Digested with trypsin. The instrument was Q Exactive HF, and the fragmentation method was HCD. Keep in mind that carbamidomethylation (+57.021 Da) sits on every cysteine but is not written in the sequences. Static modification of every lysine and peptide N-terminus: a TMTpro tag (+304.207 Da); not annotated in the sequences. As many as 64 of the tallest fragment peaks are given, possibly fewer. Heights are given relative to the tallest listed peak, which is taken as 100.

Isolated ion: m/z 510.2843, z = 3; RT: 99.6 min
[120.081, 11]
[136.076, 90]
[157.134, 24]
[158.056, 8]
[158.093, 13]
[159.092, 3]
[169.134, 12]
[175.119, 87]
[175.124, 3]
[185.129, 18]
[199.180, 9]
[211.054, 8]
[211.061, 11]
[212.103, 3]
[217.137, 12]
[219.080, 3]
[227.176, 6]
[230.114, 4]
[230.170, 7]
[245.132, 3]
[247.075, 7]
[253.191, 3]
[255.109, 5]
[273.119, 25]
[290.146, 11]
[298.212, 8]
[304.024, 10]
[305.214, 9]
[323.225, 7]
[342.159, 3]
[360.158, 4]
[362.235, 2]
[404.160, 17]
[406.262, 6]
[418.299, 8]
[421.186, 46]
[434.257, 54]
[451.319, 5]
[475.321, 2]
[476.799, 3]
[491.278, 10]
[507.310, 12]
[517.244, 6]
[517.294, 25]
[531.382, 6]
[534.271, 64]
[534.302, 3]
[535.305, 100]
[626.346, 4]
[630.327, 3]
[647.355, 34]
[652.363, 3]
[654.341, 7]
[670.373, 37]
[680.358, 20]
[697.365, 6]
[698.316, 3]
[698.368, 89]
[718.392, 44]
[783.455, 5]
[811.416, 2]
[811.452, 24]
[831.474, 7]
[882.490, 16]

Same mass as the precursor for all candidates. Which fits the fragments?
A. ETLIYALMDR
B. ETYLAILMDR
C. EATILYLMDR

Answer: B

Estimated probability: 99%
Peaks accounted for: immonium Y (136.076) | int(LA-CO) (157.134) | y1-NH3 (158.093) | y1 (175.119) | int(LA) (185.129) | int(IL-CO) (199.180) | int(LM-CO) (217.137) | int(MD-CO) (219.080) | int(IL) (227.176) | int(LM) (245.132) | int(MD) (247.075) | y2-NH3 (273.119) | y2 (290.146) | int(LAI) (298.212) | whole tag (305.214) | int(LMD) (360.158) | y3-NH3 (404.160) | a1 (406.262) | y3 (421.186) | b1 (434.257) | a2 (507.310) | y4-NH3 (517.244) | b2-H2O (517.294) | y4 (534.271) | b2 (535.305) | y5-NH3 (630.327) | y5 (647.355) | a3 (670.373) | b3-H2O (680.358) | b3 (698.368) | y6 (718.392) | a4 (783.455) | b4 (811.452) | y7 (831.474) | b5 (882.490)